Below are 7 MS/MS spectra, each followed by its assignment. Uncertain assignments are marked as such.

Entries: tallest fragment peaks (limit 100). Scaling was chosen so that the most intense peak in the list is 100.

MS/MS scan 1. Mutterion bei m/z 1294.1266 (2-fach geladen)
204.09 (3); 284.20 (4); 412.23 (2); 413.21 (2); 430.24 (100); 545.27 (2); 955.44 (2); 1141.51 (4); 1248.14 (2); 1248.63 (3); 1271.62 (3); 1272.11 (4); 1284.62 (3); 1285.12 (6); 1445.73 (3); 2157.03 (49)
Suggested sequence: no confident match

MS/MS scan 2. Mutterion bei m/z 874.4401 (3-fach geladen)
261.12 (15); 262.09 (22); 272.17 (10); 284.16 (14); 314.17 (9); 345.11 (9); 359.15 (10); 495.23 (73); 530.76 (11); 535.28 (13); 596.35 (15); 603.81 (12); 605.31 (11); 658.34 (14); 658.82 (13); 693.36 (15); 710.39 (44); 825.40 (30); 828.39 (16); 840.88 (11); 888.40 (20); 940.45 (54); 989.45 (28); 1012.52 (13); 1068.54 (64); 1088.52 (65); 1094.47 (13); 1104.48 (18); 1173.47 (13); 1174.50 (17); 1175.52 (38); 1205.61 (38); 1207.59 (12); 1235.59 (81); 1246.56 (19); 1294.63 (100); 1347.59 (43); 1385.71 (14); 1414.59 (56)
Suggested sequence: SGSHRPHTEVFPYILADDKWHK via the M+1 peak (60%)
Marked peaks: 359.15: internal DDK | 495.23: b(9)++ | 693.36: y(11)++ | 828.39: y(6) | 989.45: b(9) | 1012.52: y(8) | 1088.52: b(10) | 1207.59: a(11) | 1235.59: b(11) | 1385.71: y(11)

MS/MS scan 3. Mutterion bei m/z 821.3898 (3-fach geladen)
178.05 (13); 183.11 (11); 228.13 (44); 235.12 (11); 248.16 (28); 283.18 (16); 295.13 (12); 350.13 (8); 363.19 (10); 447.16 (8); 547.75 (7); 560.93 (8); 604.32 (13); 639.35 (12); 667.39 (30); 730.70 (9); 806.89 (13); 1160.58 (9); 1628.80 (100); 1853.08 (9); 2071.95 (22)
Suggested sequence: LNYGEEGAPGKWQQQGDLQDTK (90%)
Marked peaks: 228.13: b(2) | 248.16: y(2) | 283.18: internal PGK | 350.13: internal YGE | 363.19: y(3) | 604.32: y(5) | 1628.80: y(14) | 2071.95: y(19)

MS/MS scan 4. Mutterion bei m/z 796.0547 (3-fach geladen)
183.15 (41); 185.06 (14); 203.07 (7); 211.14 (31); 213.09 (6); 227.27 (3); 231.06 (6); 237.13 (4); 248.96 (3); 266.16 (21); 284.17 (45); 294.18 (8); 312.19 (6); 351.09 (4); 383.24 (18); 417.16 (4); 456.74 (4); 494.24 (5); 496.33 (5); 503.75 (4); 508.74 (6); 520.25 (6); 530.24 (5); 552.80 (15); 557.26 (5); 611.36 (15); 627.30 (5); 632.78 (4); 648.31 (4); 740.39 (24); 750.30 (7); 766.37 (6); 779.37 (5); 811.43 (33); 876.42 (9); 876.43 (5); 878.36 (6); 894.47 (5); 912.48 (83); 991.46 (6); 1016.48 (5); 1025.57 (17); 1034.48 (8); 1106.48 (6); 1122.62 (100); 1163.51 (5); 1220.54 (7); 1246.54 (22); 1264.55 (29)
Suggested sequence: DDPDGLHQLDGTPLTAEDIVHK (99%)
Marked peaks: 183.15: internal PL-CO | 203.07: a(2) | 211.14: internal PL | 213.09: internal DP | 231.06: b(2) | 237.13: internal VH | 266.16: y(2)-H2O | 284.17: y(2) | 294.18: internal TPL-H2O | 312.19: internal TPL | 383.24: y(3) | 417.16: internal TAED | 456.74: y(8)++ | 494.24: internal HQLD | 496.33: y(4) | 520.25: internal PDGLH | 552.80: y(10)-H2O++ | 611.36: y(5) | 627.30: internal PLTAED | 632.78: b(12)++ | 648.31: internal PDGLHQ | 740.39: y(6) | 750.30: b(7) | 779.37: b(15)-H2O++ | 811.43: y(7) | 878.36: b(8) | 894.47: y(8)-H2O | 912.48: y(8) | 991.46: b(9) | 1025.57: y(9) | 1106.48: b(10) | 1122.62: y(10) | 1163.51: b(11) | 1246.54: b(12)-H2O | 1264.55: b(12)

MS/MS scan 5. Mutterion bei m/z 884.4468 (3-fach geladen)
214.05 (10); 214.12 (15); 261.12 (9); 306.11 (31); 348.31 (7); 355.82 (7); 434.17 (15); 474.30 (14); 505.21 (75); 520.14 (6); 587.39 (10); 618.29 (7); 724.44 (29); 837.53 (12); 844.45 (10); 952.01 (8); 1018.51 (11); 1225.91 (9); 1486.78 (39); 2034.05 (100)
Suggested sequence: [+57.0215]-TM[+15.9949]QALPYSTVGNSNNYLHLSVLR (40%)
Marked peaks: 261.12: internal PY | 306.11: b(2) | 434.17: b(3) | 474.30: y(4) | 505.21: b(4) | 587.39: y(5) | 618.29: b(5) | 724.44: y(6) | 837.53: y(7) | 1486.78: y(13) | 2034.05: y(18)

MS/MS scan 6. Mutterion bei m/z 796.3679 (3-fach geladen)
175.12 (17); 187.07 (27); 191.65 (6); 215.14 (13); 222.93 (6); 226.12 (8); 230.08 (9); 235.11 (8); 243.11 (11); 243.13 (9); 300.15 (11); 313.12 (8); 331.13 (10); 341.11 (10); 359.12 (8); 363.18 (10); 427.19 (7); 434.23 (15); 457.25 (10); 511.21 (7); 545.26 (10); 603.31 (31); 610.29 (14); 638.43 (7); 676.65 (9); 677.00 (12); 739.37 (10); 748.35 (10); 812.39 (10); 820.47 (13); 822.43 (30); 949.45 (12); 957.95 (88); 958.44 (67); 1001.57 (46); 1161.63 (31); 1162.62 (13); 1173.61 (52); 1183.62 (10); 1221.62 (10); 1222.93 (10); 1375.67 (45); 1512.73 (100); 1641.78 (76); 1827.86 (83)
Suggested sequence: GDGELSWEHSDGDIFRQPANR via the M+1 peak (99%)
Marked peaks: 175.12: y(1) | 187.07: internal GE | 215.14: internal EL-CO | 226.12: internal QP | 230.08: b(3) | 243.13: internal EL | 300.15: internal GEL | 331.13: a(4) | 341.11: b(4)-H2O | 359.12: b(4) | 457.25: y(4) | 748.35: y(13)-NH3++ | 812.39: y(14)-H2O++ | 957.95: y(16)++ | 1001.57: y(8) | 1173.61: y(10) | 1375.67: y(12) | 1512.73: y(13) | 1641.78: y(14) | 1827.86: y(15)

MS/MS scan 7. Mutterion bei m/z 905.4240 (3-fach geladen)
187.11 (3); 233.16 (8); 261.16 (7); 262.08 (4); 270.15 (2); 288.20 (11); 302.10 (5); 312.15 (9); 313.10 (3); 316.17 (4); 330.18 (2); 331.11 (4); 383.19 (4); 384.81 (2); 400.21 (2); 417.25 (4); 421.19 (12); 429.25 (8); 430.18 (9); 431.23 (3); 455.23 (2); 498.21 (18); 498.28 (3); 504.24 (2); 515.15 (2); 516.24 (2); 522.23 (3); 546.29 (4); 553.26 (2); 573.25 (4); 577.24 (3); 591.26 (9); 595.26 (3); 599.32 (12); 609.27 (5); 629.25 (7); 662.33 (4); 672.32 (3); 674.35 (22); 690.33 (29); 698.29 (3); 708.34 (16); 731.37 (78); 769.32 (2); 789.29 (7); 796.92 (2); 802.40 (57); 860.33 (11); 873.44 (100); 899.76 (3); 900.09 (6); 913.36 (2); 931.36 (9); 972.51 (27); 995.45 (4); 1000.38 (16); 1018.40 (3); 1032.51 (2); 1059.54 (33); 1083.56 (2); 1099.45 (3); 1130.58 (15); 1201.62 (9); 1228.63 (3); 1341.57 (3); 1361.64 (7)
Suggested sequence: FIC[+57.0215]TSVPVDADM[+15.9949]C[+57.0215]AASVAAGGAEELR via the M+1 peak (70%); or FIC[+57.0215]TSVP[+15.9949]VDADMC[+57.0215]AASVAAGGAEELR via the M+1 peak (20%)
The peaks do not settle the modification site.
Marked peaks for the first candidate: 187.11: internal SV | 233.16: a(2) | 261.16: b(2) | 262.08: internal C[+57.0215]T | 288.20: y(2) | 312.15: internal PVD | 383.19: internal PVDA | 400.21: y(3)-NH3 | 417.25: y(3) | 421.19: b(3) | 522.23: b(4) | 546.29: y(4) | 591.26: b(5)-H2O | 599.32: y(5)-H2O | 609.27: b(5) | 672.32: y(14)-H2O++ | 674.35: y(6) | 690.33: b(6)-H2O | 708.34: b(6) | 731.37: y(7) | 802.40: y(8) | 873.44: y(9) | 972.51: y(10) | 1059.54: y(11) | 1130.58: y(12) | 1201.62: y(13) | 1361.64: y(14)

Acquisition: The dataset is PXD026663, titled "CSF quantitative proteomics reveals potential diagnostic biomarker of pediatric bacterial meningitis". The sample material stems from Homo sapiens. Enzyme used for proteolysis: trypsin. The instrument used was Q Exactive. Fragment peaks have been charge-reduced to 1+ wherever their charge could be determined.